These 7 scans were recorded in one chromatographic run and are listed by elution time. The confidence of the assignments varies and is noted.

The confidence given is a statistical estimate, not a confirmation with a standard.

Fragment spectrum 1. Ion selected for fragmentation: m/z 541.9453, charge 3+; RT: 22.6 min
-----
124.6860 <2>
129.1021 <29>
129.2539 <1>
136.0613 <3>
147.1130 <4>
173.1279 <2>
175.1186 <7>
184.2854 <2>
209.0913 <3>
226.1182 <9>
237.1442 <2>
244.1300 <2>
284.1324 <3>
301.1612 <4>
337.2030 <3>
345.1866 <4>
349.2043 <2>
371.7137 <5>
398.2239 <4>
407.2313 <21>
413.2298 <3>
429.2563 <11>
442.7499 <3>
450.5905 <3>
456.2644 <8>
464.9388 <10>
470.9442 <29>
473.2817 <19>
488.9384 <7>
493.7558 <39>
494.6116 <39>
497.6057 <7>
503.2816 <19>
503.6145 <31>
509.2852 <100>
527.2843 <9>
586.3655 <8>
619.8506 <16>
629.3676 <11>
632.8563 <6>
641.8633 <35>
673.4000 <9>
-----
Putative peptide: GRIEAVASS[+79.9663]SLQGLR
Est. probability: 0.50
Other contenders: GRIEAVAS[+79.9663]SSLQGLR, 0.45
Organism: Homo sapiens
Interpreted peaks under the best match:
-----
124.6860 <2> = ?
129.1021 <29> = ?
129.2539 <1> = ?
136.0613 <3> = ?
147.1130 <4> = ?
173.1279 <2> = ?
175.1186 <7> = y1
184.2854 <2> = ?
209.0913 <3> = ?
226.1182 <9> = ?
237.1442 <2> = y4^2
244.1300 <2> = ?
284.1324 <3> = ?
301.1612 <4> = ?
337.2030 <3> = y6^2
345.1866 <4> = ?
349.2043 <2> = b7^2
371.7137 <5> = y7-H3PO4^2
398.2239 <4> = ?
407.2313 <21> = ?
413.2298 <3> = ?
429.2563 <11> = ?
442.7499 <3> = ?
450.5905 <3> = ?
456.2644 <8> = ?
464.9388 <10> = ?
470.9442 <29> = ?
473.2817 <19> = y4
488.9384 <7> = ?
493.7558 <39> = ?
494.6116 <39> = ?
497.6057 <7> = ?
503.2816 <19> = ?
503.6145 <31> = ?
509.2852 <100> = p-H3PO4^3
527.2843 <9> = ?
586.3655 <8> = y5
619.8506 <16> = ?
629.3676 <11> = ?
632.8563 <6> = ?
641.8633 <35> = ?
673.4000 <9> = y6
-----

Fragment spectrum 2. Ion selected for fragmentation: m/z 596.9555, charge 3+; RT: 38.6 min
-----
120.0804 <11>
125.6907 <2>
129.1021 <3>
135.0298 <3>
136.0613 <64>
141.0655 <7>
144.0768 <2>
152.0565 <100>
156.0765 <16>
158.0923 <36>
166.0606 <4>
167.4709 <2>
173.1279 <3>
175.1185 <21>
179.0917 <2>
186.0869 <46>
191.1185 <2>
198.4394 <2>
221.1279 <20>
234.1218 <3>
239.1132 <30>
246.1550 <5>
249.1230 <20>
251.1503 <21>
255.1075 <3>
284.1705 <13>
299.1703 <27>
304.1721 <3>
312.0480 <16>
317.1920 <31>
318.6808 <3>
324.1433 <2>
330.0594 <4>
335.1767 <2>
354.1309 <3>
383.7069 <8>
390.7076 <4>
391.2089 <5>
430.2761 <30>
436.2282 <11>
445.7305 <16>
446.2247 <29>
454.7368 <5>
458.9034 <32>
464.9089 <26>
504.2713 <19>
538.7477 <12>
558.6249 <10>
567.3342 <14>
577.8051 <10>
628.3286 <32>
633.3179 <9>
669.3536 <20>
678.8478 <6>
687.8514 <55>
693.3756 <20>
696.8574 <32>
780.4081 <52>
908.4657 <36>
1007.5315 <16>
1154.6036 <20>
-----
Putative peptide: NAIHTFVQSGS[+79.9663]HLAAR
Est. probability: 0.90
Other contenders: NAIHTFVQS[+79.9663]GSHLAAR, 0.10
Mods: phosphorylation on S11 | Calculated monoisotopic mass: 1787.8468 Da | Organism: Homo sapiens
Interpreted peaks under the best match:
-----
120.0804 <11> = Imm-F
125.6907 <2> = ?
129.1021 <3> = ?
135.0298 <3> = ?
136.0613 <64> = ?
141.0655 <7> = ?
144.0768 <2> = ?
152.0565 <100> = ?
156.0765 <16> = ?
158.0923 <36> = a2
166.0606 <4> = ?
167.4709 <2> = ?
173.1279 <3> = ?
175.1185 <21> = y1
179.0917 <2> = ?
186.0869 <46> = b2
191.1185 <2> = ?
198.4394 <2> = ?
221.1279 <20> = internal-TF-CO
234.1218 <3> = ?
239.1132 <30> = internal-HT
246.1550 <5> = y2
249.1230 <20> = internal-TF
251.1503 <21> = internal-IH
255.1075 <3> = ?
284.1705 <13> = y5^2
299.1703 <27> = b3
304.1721 <3> = ?
312.0480 <16> = ?
317.1920 <31> = y3
318.6808 <3> = y6-H3PO4^2
324.1433 <2> = ?
330.0594 <4> = ?
335.1767 <2> = ?
354.1309 <3> = ?
383.7069 <8> = ?
390.7076 <4> = y8-H3PO4^2
391.2089 <5> = ?
430.2761 <30> = y4
436.2282 <11> = b4
445.7305 <16> = ?
446.2247 <29> = ?
454.7368 <5> = y9-H3PO4^2
458.9034 <32> = ?
464.9089 <26> = ?
504.2713 <19> = y10-H3PO4^2
538.7477 <12> = ?
558.6249 <10> = ?
567.3342 <14> = y5
577.8051 <10> = y11-H3PO4^2
628.3286 <32> = y12-H3PO4^2
633.3179 <9> = ?
669.3536 <20> = ?
678.8478 <6> = ?
687.8514 <55> = b13-H3PO4^2
693.3756 <20> = y7-H3PO4
696.8574 <32> = y13-H3PO4^2
780.4081 <52> = y8-H3PO4
908.4657 <36> = y9-H3PO4
1007.5315 <16> = y10-H3PO4
1154.6036 <20> = y11-H3PO4
-----

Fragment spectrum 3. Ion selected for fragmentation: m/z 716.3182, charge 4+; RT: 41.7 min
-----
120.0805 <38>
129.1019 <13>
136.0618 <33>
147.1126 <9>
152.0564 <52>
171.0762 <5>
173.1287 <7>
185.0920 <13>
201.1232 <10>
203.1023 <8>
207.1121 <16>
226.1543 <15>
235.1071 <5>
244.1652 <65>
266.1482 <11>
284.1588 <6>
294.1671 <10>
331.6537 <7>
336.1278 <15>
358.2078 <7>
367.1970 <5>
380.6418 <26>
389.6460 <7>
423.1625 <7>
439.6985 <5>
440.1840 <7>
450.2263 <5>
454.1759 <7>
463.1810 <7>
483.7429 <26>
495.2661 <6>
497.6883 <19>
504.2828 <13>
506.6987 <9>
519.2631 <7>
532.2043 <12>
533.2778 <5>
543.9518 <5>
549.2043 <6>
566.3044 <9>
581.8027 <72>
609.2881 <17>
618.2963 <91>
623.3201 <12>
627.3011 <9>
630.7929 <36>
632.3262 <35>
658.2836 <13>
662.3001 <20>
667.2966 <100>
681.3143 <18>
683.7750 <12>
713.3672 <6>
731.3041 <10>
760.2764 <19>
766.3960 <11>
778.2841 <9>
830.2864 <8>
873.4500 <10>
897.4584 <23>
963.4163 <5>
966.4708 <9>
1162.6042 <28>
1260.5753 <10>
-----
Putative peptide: RHS[+79.9663]SETFSSTTTVTPVS[+79.9663]PSFAHNPK
Est. probability: 0.55
Other contenders: RHSS[+79.9663]ETFSSTTTVTPVS[+79.9663]PSFAHNPK, 0.40
Organism: Homo sapiens
Interpreted peaks under the best match:
-----
120.0805 <38> = Imm-F
129.1019 <13> = y1-H2O
136.0618 <33> = ?
147.1126 <9> = y1
152.0564 <52> = ?
171.0762 <5> = ?
173.1287 <7> = internal-TV-CO
185.0920 <13> = internal-PS
201.1232 <10> = internal-TV
203.1023 <8> = internal-TT
207.1121 <16> = internal-FS-CO
226.1543 <15> = y2-H2O
235.1071 <5> = internal-FS
244.1652 <65> = y2
266.1482 <11> = ?
284.1588 <6> = ?
294.1671 <10> = b2
331.6537 <7> = ?
336.1278 <15> = ?
358.2078 <7> = y3
367.1970 <5> = ?
380.6418 <26> = b6-H2O^2
389.6460 <7> = b6^2
423.1625 <7> = ?
439.6985 <5> = ?
440.1840 <7> = ?
450.2263 <5> = ?
454.1759 <7> = b7-H2O^2
463.1810 <7> = b7^2
483.7429 <26> = y9-H3PO4^2
495.2661 <6> = y4
497.6883 <19> = b8-H2O^2
504.2828 <13> = ?
506.6987 <9> = b8^2
519.2631 <7> = ?
532.2043 <12> = ?
533.2778 <5> = y10-H3PO4^2
543.9518 <5> = ?
549.2043 <6> = ?
566.3044 <9> = y5
581.8027 <72> = y11-H3PO4^2
609.2881 <17> = ?
618.2963 <91> = ?
623.3201 <12> = ?
627.3011 <9> = ?
630.7929 <36> = y11^2
632.3262 <35> = y12-H3PO4^2
658.2836 <13> = ?
662.3001 <20> = ?
667.2966 <100> = ?
681.3143 <18> = y12^2
683.7750 <12> = ?
713.3672 <6> = y6
731.3041 <10> = ?
760.2764 <19> = b6-H2O
766.3960 <11> = ?
778.2841 <9> = b6
830.2864 <8> = ?
873.4500 <10> = ?
897.4584 <23> = y8
963.4163 <5> = ?
966.4708 <9> = y9-H3PO4
1162.6042 <28> = y11-H3PO4
1260.5753 <10> = y11
-----

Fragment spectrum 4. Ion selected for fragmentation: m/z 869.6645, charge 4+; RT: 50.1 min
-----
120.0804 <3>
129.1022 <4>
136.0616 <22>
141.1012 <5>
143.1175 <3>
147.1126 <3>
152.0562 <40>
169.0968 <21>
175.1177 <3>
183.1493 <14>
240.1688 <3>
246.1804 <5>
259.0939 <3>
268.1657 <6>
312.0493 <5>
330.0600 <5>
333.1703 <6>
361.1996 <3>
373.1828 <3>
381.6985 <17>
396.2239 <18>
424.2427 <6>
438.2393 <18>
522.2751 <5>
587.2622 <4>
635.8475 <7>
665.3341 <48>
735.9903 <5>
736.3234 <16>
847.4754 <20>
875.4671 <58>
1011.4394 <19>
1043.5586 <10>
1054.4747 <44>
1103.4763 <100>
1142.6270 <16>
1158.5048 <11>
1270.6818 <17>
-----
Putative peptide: ERGPPQPLPAVQPSGPINMEETRPEGSYFS[+79.9663]K
Est. probability: 0.30
Other contenders: ERGPPQPLPAVQPSGPINMEETRPEGS[+79.9663]YFSK, 0.25; ERGPPQPLPAVQPSGPINMEETRPEGSY[+79.9663]FSK, 0.25; ERGPPQPLPAVQPSGPINMEET[+79.9663]RPEGSYFSK, 0.10
Organism: Homo sapiens
Interpreted peaks under the best match:
-----
120.0804 <3> = Imm-F
129.1022 <4> = y1-H2O
136.0616 <22> = ?
141.1012 <5> = internal-PA-CO
143.1175 <3> = ?
147.1126 <3> = y1
152.0562 <40> = ?
169.0968 <21> = internal-PA
175.1177 <3> = ?
183.1493 <14> = ?
240.1688 <3> = ?
246.1804 <5> = ?
259.0939 <3> = internal-EE
268.1657 <6> = internal-PAV
312.0493 <5> = ?
330.0600 <5> = ?
333.1703 <6> = b6^2
361.1996 <3> = ?
373.1828 <3> = b7-NH3^2
381.6985 <17> = b7^2
396.2239 <18> = internal-PAVQ
424.2427 <6> = ?
438.2393 <18> = b8^2
522.2751 <5> = ?
587.2622 <4> = ?
635.8475 <7> = b12^2
665.3341 <48> = b6
735.9903 <5> = y19^3
736.3234 <16> = ?
847.4754 <20> = a8
875.4671 <58> = b8
1011.4394 <19> = y17^2
1043.5586 <10> = b10
1054.4747 <44> = ?
1103.4763 <100> = y19^2
1142.6270 <16> = b11
1158.5048 <11> = y20-H2O^2
1270.6818 <17> = b12
-----

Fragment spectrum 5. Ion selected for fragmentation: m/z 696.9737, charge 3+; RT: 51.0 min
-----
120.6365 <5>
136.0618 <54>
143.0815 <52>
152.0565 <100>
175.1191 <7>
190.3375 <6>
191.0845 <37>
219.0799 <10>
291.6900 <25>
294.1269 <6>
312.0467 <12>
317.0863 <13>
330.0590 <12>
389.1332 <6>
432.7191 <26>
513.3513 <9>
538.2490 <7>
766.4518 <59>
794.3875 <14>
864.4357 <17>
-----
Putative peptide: SMGTGDT[+79.9663]PGLEVPSS[+79.9663]PLRK
Est. probability: 0.40
Other contenders: SMGT[+79.9663]GDTPGLEVPSS[+79.9663]PLRK, 0.10; S[+79.9663]MGTGDTPGLEVPSS[+79.9663]PLRK, 0.05
Interpreted peaks under the best match:
-----
120.6365 <5> = ?
136.0618 <54> = ?
143.0815 <52> = ?
152.0565 <100> = ?
175.1191 <7> = ?
190.3375 <6> = ?
191.0845 <37> = a2
219.0799 <10> = b2
291.6900 <25> = y5-H3PO4^2
294.1269 <6> = ?
312.0467 <12> = ?
317.0863 <13> = ?
330.0590 <12> = ?
389.1332 <6> = ?
432.7191 <26> = y7^2
513.3513 <9> = y4
538.2490 <7> = ?
766.4518 <59> = y7-H3PO4
794.3875 <14> = ?
864.4357 <17> = y7
-----

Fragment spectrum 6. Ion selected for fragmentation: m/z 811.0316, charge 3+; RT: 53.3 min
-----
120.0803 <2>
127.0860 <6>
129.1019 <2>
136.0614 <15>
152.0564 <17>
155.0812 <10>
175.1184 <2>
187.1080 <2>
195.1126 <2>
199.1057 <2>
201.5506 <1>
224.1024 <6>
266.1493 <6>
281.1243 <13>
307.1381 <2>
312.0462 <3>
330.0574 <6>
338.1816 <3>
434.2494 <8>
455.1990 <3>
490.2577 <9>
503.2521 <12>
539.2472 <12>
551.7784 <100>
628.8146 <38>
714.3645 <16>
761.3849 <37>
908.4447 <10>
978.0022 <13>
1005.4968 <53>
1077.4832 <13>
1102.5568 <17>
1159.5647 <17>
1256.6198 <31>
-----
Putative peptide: GPGS[+79.9663]PPRT[+79.9663]PPAPGPPSFEEQLR
Est. probability: 0.90
Other contenders: -
Mods: phosphorylation on S4 and phosphorylation on T8 | Calculated monoisotopic mass: 2430.0770 Da | Organism: Homo sapiens
Interpreted peaks:
-----
120.0803 <2> = Imm-F
127.0860 <6> = a2
129.1019 <2> = ?
136.0614 <15> = ?
152.0564 <17> = ?
155.0812 <10> = b2
175.1184 <2> = y1
187.1080 <2> = ?
195.1126 <2> = internal-PP
199.1057 <2> = ?
201.5506 <1> = ?
224.1024 <6> = ?
266.1493 <6> = internal-PPA
281.1243 <13> = b4-H3PO4
307.1381 <2> = ?
312.0462 <3> = ?
330.0574 <6> = ?
338.1816 <3> = ?
434.2494 <8> = ?
455.1990 <3> = b9-H3PO4^2
490.2577 <9> = ?
503.2521 <12> = y8^2
539.2472 <12> = b11-H3PO4^2
551.7784 <100> = y9^2
628.8146 <38> = y11^2
714.3645 <16> = ?
761.3849 <37> = y14^2
908.4447 <10> = y7
978.0022 <13> = y18-H3PO4^2
1005.4968 <53> = y8
1077.4832 <13> = b11-H3PO4
1102.5568 <17> = y9
1159.5647 <17> = y10
1256.6198 <31> = y11
-----

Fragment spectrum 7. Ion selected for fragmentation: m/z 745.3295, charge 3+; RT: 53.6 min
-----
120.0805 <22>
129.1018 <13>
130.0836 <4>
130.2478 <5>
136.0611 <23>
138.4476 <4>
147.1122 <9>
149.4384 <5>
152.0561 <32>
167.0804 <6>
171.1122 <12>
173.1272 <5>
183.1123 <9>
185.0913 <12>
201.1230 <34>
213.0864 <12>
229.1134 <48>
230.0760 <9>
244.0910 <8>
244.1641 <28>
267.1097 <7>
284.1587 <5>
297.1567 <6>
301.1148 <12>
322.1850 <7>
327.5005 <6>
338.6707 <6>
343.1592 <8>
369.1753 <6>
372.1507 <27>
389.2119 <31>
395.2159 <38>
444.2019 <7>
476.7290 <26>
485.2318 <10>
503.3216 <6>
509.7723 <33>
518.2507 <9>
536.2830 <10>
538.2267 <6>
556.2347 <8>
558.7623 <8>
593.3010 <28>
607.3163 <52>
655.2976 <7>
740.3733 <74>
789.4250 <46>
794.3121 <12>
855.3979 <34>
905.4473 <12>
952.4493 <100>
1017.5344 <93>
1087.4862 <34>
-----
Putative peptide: IGGDAATTVNNST[+79.9663]PDFGFGGQK
Est. probability: 0.55
Other contenders: IGGDAATTVNNS[+79.9663]TPDFGFGGQK, 0.20; IGGDAATT[+79.9663]VNNSTPDFGFGGQK, 0.15; IGGDAAT[+79.9663]TVNNSTPDFGFGGQK, 0.10
Organism: Homo sapiens
Interpreted peaks under the best match:
-----
120.0805 <22> = Imm-F
129.1018 <13> = y1-H2O
130.0836 <4> = ?
130.2478 <5> = ?
136.0611 <23> = ?
138.4476 <4> = ?
147.1122 <9> = y1
149.4384 <5> = ?
152.0561 <32> = ?
167.0804 <6> = ?
171.1122 <12> = b2
173.1272 <5> = ?
183.1123 <9> = ?
185.0913 <12> = ?
201.1230 <34> = ?
213.0864 <12> = ?
229.1134 <48> = ?
230.0760 <9> = internal-GGD
244.0910 <8> = internal-GDA
244.1641 <28> = ?
267.1097 <7> = ?
284.1587 <5> = ?
297.1567 <6> = y6^2
301.1148 <12> = internal-GGDA
322.1850 <7> = ?
327.5005 <6> = ?
338.6707 <6> = ?
343.1592 <8> = b4
369.1753 <6> = ?
372.1507 <27> = ?
389.2119 <31> = y4
395.2159 <38> = ?
444.2019 <7> = ?
476.7290 <26> = y9^2
485.2318 <10> = b6
503.3216 <6> = ?
509.7723 <33> = ?
518.2507 <9> = y10-H3PO4^2
536.2830 <10> = y5
538.2267 <6> = ?
556.2347 <8> = ?
558.7623 <8> = ?
593.3010 <28> = y6
607.3163 <52> = ?
655.2976 <7> = ?
740.3733 <74> = y7
789.4250 <46> = ?
794.3121 <12> = ?
855.3979 <34> = y8
905.4473 <12> = ?
952.4493 <100> = y9
1017.5344 <93> = ?
1087.4862 <34> = ?
-----

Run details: Species of origin: Homo sapiens. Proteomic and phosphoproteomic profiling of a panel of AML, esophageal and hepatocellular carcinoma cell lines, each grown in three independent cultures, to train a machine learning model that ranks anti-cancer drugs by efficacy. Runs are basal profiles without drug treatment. Sample conditions: material: cancer cell line. Digestion of the proteins employed trypsin. Measured on Q Exactive Plus.